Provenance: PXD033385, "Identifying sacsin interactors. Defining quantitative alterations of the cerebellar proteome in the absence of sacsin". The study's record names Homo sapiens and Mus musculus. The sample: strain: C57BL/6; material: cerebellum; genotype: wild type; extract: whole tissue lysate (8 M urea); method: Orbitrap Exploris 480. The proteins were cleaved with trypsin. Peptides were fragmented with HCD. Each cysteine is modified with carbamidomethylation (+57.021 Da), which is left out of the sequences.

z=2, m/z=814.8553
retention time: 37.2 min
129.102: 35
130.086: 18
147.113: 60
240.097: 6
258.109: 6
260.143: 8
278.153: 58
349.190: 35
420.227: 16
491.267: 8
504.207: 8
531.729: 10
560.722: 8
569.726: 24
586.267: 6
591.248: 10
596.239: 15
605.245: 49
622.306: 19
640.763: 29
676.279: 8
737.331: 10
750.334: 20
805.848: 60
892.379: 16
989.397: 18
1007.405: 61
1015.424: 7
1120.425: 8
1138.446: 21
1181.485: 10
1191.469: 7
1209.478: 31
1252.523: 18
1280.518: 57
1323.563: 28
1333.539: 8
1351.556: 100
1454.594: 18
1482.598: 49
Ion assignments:
y1-H2O 129.102
y1-NH3 130.086
y1 147.113
b2-H2O 240.097
b2 258.109
y2-H2O 260.143
y2 278.153
y3 349.190
y4 420.227
y5 491.267
b8 2+ 504.207
b9-H2O 2+ 560.722
b9 2+ 569.726
y10 2+ 586.267
b10-H2O 2+ 596.239
b10 2+ 605.245
y6 622.306
b11 2+ 640.763
b12 2+ 676.279
y7 737.331
y13 2+ 750.334
precursor-H2O 2+ 805.848
b7 892.379
b8-H2O 989.397
b8 1007.405
y9 1015.424
b9-H2O 1120.425
b9 1138.446
a10 1181.485
b10-H2O 1191.469
b10 1209.478
a11 1252.523
b11 1280.518
a12 1323.563
b12-H2O 1333.539
b12 1351.556
a13 1454.594
b13 1482.598
Hits:
1. EQAERYDDMAAAMK | secure
Chemical formula: C66H105N19O25S2
Share of listed intensity explained: 98%
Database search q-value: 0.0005
Precursor neutral mass: 1627.696 Da